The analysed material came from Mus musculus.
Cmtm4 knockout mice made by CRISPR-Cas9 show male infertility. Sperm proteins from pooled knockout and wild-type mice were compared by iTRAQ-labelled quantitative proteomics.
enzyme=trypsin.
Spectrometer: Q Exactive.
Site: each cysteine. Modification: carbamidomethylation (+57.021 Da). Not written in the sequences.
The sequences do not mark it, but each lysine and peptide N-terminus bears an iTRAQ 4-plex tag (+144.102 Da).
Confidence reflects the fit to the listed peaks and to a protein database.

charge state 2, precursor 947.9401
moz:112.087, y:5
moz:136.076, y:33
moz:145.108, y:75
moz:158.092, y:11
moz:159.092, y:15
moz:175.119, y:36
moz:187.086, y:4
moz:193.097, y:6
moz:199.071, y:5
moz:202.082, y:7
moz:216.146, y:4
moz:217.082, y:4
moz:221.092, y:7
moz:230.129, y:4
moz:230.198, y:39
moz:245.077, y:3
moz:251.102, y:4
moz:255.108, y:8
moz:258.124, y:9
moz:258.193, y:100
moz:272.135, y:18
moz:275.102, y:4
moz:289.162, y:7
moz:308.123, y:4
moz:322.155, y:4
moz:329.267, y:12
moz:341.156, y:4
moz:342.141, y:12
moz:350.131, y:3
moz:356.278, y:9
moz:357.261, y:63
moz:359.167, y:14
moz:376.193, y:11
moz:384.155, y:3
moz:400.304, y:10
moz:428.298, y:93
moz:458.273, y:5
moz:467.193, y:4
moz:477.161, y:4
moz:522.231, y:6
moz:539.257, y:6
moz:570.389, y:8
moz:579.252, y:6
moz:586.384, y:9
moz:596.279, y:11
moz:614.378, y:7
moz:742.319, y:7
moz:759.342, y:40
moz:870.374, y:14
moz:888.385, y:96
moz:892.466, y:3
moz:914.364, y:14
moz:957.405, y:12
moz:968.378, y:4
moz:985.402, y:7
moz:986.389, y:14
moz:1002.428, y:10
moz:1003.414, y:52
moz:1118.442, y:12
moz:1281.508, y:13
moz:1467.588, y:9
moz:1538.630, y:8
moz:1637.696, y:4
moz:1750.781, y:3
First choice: LVAWYDN[Deamidated]EYGYSNR 0.99
Mods: deamidation on N7
Theoretical neutral mass: 1893.8655 Da
Explained intensity: 88%
Backbone bonds with an ion: 13 of 13
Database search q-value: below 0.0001
Organism: Mus musculus
Residues the ladder does not order: none
Fragment assignments: 175.119 (y1+), 289.162 (y2+), 376.193 (y3+), 539.257 (y4+), 596.279 (y5+), 759.342 (y6+), 888.385 (y7+), 1003.414 (y8+), 1118.442 (y9+), 1281.508 (y10+), 1467.588 (y11+), 1538.630 (y12+), 1637.696 (y13+), 258.193 (b1+), 357.261 (b2+), 428.298 (b3+), 614.378 (b4+), 892.466 (b6+), 158.092 (y1-NH3+), 272.135 (y2-NH3+), 359.167 (y3-NH3+), 522.231 (y4-NH3+), 579.252 (y5-NH3+), 742.319 (y6-NH3+), 870.374 (y7-H2O+), 985.402 (y8-H2O+), 986.389 (y8-NH3+), 230.198 (a1+), 329.267 (a2+), 400.304 (a3+), 586.384 (a4+), 193.097 (int YG-CO), 202.082 (int SN), 217.082 (int N[Deamidated]E-CO), 221.092 (int YG), 230.129 (int AW-CO), 245.077 (int N[Deamidated]E), 251.102 (int YS), 258.124 (int AW), 308.123 (int GYS), 384.155 (int YGY), 112.087 (imm R-NH3), 136.076 (imm Y), 159.092 (imm W), 145.108 (cleaved tag)